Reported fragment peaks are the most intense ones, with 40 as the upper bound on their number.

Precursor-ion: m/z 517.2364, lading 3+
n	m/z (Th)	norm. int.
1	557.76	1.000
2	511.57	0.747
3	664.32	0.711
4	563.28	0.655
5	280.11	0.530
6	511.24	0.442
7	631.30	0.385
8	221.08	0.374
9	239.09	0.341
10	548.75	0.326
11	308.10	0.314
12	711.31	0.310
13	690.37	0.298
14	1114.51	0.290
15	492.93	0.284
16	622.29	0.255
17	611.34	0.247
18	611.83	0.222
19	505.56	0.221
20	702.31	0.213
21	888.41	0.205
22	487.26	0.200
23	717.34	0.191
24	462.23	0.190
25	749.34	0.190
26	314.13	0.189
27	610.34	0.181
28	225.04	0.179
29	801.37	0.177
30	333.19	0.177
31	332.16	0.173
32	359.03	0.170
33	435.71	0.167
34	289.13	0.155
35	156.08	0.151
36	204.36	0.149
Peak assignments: {"y10++": 557.76, "precursor-NH3+++": 511.57, "y6": 664.32, "y5": 563.28, "int. C[Carbamidomethyl]F-CO": 280.11, "precursor-H2O+++": 511.24, "y11++": 631.30, "y10-H2O++": 548.75, "int. C[Carbamidomethyl]F": 308.10, "y12++": 711.31, "y10": 1114.51, "y11-H2O++": 622.29, "y12-H2O++": 702.31, "y8": 888.41, "y4": 462.23, "b6": 749.34, "int. PES": 314.13, "y7": 801.37, "y3": 333.19, "y8-H2O++": 435.71, "b2": 289.13}
ID: KC[Carbamidomethyl]FPESHTTEASR (confidence 0.99)
Precursor error: -7.6 ppm | Matched intensity: 69% | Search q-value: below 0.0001 | Residues whose order the peaks leave open: P4-E5, A11-R13

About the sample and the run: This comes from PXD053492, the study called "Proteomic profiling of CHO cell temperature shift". Sampled organism(s): Cricetulus griseus. The sample: strain: CHO-K1 (monoclonal antibody producing); material: cells; medium: SFM-II; treatment: temperature shift to 31 °C. Cleaved with trypsin. Note that the data were acquired on Orbitrap Eclipse with HCD fragmentation.